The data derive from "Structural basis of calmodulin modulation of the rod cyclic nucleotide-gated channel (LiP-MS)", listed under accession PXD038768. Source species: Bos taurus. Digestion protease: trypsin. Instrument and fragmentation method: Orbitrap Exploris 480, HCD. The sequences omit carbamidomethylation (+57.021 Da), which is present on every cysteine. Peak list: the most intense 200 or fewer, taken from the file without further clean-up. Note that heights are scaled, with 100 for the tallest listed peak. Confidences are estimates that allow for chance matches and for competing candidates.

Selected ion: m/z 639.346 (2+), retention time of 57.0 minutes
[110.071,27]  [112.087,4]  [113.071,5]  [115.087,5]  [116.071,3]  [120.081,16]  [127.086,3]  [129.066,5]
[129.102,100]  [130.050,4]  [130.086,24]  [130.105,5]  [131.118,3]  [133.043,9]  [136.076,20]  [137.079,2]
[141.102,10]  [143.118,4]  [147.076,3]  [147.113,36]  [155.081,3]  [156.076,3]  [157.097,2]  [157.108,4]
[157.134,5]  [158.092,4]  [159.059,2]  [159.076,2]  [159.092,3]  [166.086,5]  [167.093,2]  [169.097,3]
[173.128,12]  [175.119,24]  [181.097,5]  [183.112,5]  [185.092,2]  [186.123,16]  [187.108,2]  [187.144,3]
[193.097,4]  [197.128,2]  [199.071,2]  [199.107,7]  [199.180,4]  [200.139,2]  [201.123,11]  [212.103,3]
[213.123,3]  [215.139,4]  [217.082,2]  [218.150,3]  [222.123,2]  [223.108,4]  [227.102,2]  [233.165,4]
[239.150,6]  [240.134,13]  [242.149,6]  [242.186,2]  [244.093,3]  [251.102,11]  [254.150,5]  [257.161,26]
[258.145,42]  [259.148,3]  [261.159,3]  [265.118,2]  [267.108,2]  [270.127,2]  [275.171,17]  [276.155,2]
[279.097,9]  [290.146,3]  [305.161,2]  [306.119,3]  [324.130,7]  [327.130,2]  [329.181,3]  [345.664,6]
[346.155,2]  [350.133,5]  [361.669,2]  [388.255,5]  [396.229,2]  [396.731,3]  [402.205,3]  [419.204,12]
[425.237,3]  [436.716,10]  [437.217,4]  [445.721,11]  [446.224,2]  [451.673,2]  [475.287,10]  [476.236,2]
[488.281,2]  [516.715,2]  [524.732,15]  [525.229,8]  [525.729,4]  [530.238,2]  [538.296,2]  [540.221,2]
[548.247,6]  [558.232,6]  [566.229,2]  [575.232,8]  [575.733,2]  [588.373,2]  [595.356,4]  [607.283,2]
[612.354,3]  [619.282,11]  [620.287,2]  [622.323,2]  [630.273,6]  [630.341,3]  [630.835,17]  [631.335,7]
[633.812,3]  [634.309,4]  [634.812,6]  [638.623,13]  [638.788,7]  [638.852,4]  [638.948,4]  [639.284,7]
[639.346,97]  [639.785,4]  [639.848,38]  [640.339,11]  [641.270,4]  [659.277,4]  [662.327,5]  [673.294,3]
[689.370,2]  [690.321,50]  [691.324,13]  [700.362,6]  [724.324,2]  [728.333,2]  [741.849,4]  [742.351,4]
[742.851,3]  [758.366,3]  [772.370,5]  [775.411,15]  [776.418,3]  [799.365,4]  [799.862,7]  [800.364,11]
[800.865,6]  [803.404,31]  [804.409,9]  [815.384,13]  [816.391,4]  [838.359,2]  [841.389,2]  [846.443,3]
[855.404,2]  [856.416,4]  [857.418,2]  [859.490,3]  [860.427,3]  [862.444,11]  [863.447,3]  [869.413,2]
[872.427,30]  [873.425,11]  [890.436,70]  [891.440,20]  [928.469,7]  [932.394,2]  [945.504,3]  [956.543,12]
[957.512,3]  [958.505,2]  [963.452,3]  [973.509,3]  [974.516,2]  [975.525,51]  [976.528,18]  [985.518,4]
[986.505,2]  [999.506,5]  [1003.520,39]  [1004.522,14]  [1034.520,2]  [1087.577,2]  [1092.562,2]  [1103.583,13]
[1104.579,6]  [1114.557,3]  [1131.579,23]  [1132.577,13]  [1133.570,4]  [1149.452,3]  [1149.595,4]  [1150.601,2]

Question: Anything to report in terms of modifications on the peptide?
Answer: No modifications to list.

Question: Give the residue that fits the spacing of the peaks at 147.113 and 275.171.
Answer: That is a gap of 128.058, so it matches glutamine (Q) (residue mass 128.059).

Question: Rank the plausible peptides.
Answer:
  RFDEAAISIQK - 99%

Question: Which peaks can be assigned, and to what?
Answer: immonium R-NH3 at 112.087, immonium F at 120.081, y1-H2O at 129.102, y1-NH3 at 130.086, y1-H2O M+1 at 130.105, y1 at 147.113, int(IS-CO) at 173.128, int(IS-H2O) at 183.112, int(IS) at 201.123, int(IQ) at 242.149, y2-H2O at 257.161, y2-NH3 at 258.145, y2-NH3 M+1 at 259.148, y2 at 275.171, int(SIQ) at 329.181, b6^2+ at 345.664, y3 at 388.255, b7^2+ at 402.205, b3 at 419.204, b8-H2O^2+ at 436.716, b8-H2O^2+ M+1 at 437.217, b8^2+ at 445.721, b8^2+ M+1 at 446.224, y4 at 475.287, b4-H2O at 530.238, b4 at 548.247, y5 at 588.373, b5 at 619.282, b5 M+1 at 620.287, precursor-H2O^2+ at 630.341, precursor-NH3^2+ at 630.835, precursor-NH3^2+ M+1 at 631.335, precursor^2+ at 639.346, precursor^2+ M+1 at 639.848, a6 at 662.327, b6-NH3 at 673.294, b6 at 690.321, b6 M+1 at 691.324, a7 at 775.411, a7 M+1 at 776.418, b7 at 803.404, b7 M+1 at 804.409, y8 at 859.490, a8 at 862.444, a8 M+1 at 863.447, b8-H2O at 872.427, b8-H2O M+1 at 873.425, b8 at 890.436, b8 M+1 at 891.440, a9 at 975.525, a9 M+1 at 976.528, b9-H2O at 985.518, b9 at 1003.520, b9 M+1 at 1004.522, a10 at 1103.583, a10 M+1 at 1104.579, b10-NH3 at 1114.557, b10 at 1131.579, b10 M+1 at 1132.577

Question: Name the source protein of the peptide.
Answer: Gamma-soluble NSF attachment protein (NAPG, P81127), residues 169 to 179.